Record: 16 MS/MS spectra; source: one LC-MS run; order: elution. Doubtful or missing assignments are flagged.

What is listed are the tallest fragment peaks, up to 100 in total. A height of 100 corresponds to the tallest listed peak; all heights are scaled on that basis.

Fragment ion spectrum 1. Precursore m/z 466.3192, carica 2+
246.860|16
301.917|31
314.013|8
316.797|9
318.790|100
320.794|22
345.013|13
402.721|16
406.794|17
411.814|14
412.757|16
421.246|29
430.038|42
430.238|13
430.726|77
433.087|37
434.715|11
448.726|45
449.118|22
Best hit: none found

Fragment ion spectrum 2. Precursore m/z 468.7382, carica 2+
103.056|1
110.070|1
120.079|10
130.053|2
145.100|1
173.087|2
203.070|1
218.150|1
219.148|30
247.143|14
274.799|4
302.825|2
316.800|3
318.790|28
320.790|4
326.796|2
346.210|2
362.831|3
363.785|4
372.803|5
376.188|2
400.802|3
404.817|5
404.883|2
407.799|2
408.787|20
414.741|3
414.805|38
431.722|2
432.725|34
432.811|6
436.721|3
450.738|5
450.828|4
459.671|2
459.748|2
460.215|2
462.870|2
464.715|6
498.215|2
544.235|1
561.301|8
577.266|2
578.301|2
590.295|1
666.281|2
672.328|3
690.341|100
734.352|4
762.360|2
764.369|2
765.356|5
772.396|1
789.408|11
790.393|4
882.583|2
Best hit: FVESQQAK
ID confidence: 0.45
Other contenders: none close
Peak assignments:
120.079	immonium F
218.150	y2
219.148	a2
247.143	b2
346.210	y3
376.188	b3
561.301	y5
672.328	y6-H2O
690.341	y6
772.396	y7-NH3
789.408	y7

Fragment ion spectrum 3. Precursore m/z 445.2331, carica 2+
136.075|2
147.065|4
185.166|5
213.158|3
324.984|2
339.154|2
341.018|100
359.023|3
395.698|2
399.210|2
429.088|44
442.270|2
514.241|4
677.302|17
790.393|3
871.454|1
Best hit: VLYDSHR
ID confidence: 0.85
Other contenders: none close
Peak assignments:
136.075	immonium Y
185.166	a2
213.158	b2
339.154	y5^2
395.698	y6^2
399.210	y3
514.241	y4
677.302	y5
790.393	y6

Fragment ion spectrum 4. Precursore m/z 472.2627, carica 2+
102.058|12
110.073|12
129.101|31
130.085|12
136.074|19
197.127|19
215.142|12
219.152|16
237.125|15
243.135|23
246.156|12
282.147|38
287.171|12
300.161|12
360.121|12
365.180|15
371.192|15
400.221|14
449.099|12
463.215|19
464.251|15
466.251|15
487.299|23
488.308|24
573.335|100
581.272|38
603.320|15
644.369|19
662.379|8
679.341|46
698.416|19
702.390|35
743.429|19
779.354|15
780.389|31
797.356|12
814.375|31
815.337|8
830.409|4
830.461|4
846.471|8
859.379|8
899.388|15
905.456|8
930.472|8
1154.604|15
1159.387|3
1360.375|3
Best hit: EAVAPTSLR
ID confidence: 0.40
Other contenders: none close
Peak assignments:
282.147	b3-H2O
287.171	y5^2
300.161	b3
371.192	b4
573.335	y5
644.369	y6
743.429	y7

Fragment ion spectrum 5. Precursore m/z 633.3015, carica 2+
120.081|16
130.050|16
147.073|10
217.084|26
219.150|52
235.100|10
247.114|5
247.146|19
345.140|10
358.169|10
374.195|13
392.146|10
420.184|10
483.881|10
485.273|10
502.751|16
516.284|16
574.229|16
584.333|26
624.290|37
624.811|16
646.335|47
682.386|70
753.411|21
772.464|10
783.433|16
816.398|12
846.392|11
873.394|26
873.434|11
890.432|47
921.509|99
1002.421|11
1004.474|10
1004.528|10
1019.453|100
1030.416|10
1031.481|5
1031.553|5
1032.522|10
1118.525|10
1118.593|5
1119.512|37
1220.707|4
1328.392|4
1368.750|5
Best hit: no reliable match

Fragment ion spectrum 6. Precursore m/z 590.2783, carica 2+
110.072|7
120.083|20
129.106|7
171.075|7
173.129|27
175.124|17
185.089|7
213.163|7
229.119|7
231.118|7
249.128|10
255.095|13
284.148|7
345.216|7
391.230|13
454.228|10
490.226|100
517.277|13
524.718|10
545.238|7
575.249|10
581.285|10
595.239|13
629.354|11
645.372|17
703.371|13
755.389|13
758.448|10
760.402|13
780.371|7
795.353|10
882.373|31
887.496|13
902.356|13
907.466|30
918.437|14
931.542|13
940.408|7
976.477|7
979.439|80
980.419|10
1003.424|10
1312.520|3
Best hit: SLPSSIC[+57.0215]EMR
ID confidence: 0.90
Other contenders: none close
Peak assignments:
173.129	a2
454.228	b5-H2O
490.226	y8^2
545.238	internal PSSIC[+57.0215]
581.285	prec-H2O^2
595.239	y4
795.353	y6
882.373	y7
979.439	y8

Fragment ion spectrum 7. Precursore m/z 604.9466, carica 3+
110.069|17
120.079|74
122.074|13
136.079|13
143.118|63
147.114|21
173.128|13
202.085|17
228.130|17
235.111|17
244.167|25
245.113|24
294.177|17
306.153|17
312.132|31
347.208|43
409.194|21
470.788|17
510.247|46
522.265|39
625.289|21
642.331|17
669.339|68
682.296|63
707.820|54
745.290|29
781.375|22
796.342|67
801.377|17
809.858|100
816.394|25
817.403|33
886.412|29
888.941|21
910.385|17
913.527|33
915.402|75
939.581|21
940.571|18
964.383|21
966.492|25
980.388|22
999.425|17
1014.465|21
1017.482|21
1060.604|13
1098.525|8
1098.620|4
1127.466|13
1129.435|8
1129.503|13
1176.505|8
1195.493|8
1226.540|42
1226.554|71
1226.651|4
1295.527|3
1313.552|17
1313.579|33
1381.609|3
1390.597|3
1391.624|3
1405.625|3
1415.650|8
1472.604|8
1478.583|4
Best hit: no reliable match

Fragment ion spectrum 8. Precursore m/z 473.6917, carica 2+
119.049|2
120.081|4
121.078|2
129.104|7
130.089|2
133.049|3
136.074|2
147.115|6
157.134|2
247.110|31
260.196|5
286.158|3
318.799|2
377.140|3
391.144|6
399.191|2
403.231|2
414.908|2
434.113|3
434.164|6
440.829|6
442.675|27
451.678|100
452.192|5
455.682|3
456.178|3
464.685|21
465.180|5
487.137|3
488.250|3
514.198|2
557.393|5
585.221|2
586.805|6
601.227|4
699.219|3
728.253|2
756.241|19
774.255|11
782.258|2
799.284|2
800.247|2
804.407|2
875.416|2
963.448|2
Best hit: no peptide assigned

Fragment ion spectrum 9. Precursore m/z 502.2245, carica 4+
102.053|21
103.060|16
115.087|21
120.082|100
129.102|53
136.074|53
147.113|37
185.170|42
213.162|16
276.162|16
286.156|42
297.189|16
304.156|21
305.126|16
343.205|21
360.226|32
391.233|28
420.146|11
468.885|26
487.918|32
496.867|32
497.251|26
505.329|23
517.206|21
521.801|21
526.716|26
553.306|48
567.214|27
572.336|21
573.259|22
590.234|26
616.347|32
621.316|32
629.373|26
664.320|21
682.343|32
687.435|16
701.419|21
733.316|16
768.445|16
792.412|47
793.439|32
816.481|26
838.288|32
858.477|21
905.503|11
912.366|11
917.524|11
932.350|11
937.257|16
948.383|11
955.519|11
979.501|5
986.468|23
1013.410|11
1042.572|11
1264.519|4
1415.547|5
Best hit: no peptide assigned

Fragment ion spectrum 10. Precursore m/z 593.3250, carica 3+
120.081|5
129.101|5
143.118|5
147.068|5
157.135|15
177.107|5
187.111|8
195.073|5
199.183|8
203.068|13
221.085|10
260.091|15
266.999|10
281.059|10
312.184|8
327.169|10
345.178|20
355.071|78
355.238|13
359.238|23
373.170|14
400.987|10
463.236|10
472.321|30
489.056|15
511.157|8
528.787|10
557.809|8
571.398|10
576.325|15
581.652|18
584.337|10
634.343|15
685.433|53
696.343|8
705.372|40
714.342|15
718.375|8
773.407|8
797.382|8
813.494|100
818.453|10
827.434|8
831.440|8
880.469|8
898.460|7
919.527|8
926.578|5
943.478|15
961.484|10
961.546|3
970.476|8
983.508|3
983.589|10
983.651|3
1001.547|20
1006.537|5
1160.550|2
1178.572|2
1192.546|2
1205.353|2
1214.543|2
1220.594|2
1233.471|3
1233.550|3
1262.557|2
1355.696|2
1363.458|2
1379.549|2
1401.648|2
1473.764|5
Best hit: unassigned
Part of the spectrum fits: SNGIQNVLALR (2+), giving y3 359.238, y4 472.321, y6 685.433, y7 813.494, y8 926.578

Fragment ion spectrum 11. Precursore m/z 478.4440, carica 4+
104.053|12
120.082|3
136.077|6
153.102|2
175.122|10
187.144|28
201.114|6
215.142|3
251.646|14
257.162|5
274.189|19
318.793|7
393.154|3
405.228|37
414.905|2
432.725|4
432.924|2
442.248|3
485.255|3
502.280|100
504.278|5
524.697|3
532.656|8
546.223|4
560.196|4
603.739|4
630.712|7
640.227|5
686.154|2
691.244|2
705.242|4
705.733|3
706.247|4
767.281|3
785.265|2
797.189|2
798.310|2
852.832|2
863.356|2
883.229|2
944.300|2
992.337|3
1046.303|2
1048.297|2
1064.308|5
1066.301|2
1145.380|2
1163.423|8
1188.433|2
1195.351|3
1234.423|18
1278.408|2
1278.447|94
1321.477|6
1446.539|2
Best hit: no peptide assigned

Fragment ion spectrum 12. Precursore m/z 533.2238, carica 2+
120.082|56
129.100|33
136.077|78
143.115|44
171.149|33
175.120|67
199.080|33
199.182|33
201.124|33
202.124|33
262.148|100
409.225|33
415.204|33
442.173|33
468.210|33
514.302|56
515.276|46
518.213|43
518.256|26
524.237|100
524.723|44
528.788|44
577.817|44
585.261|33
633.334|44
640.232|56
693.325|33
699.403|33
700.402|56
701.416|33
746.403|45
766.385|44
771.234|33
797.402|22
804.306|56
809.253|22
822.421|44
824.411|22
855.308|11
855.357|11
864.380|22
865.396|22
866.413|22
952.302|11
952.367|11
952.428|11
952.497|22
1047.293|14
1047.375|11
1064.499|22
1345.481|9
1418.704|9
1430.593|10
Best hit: none found

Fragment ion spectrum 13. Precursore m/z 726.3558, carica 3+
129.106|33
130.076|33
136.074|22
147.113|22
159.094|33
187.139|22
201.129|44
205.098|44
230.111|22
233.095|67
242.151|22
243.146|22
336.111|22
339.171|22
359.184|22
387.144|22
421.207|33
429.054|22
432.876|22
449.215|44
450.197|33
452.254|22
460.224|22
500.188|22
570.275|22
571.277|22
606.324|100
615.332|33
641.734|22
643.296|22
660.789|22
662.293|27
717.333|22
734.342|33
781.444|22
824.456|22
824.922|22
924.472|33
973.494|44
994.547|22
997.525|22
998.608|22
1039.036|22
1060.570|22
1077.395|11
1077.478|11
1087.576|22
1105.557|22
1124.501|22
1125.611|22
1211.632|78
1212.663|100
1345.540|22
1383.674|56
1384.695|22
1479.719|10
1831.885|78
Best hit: TMIGDYLGDPDDFHLQVLK
ID confidence: 0.70
Other contenders: none close
Peak assignments:
136.074	immonium Y
147.113	y1
205.098	a2
233.095	b2
606.324	y10^2
1211.632	y10
1383.674	y12
1831.885	y16

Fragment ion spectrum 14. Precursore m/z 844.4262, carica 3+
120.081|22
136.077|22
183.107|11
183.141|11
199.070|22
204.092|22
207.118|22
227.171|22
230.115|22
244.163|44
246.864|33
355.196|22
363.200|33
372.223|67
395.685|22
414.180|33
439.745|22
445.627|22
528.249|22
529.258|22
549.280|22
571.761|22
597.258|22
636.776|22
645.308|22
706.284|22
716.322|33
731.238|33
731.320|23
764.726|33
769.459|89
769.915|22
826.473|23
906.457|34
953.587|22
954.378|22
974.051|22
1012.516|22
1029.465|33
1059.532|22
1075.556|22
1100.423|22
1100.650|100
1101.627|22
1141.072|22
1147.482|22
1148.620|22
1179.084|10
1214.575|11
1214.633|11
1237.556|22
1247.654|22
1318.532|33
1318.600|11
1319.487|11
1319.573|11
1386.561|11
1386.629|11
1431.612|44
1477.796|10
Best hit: MFAHC[+57.0215]LDGTNGGGIFAIGQLVQPK
ID confidence: 0.90
Other contenders: none close
Peak assignments:
120.081	immonium F
244.163	y2
355.196	y3-NH3
372.223	y3
716.322	b14^2
769.459	y7
953.587	y9
1100.650	y10
1147.482	b10
1318.532	b13
1431.612	b14

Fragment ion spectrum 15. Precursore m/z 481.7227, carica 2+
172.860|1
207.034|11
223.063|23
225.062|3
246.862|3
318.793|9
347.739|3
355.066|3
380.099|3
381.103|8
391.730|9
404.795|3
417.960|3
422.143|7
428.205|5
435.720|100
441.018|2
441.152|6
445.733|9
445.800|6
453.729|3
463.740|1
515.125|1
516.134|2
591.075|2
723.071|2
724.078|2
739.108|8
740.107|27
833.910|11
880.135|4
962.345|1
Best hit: none found

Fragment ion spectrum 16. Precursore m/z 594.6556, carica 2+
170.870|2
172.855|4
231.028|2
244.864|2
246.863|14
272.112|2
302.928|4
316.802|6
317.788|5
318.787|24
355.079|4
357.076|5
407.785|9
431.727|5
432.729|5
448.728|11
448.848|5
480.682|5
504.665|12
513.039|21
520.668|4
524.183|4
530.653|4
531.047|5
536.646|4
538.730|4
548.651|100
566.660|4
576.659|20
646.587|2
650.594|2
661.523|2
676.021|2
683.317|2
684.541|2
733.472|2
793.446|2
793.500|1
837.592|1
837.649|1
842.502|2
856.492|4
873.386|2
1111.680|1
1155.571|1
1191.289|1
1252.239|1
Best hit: no reliable match

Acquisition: Sampled organism(s): Actinidia chinensis. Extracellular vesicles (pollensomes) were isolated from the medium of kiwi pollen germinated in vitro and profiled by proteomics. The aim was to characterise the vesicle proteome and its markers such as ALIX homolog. Sample details: material: extracellular vesicles from pollen; treatment: germinated pollen; medium: germination medium (10% sucrose, boric acid, calcium nitrate). Peptides were generated by digestion with trypsin. MS instrument: TripleTOF 6600.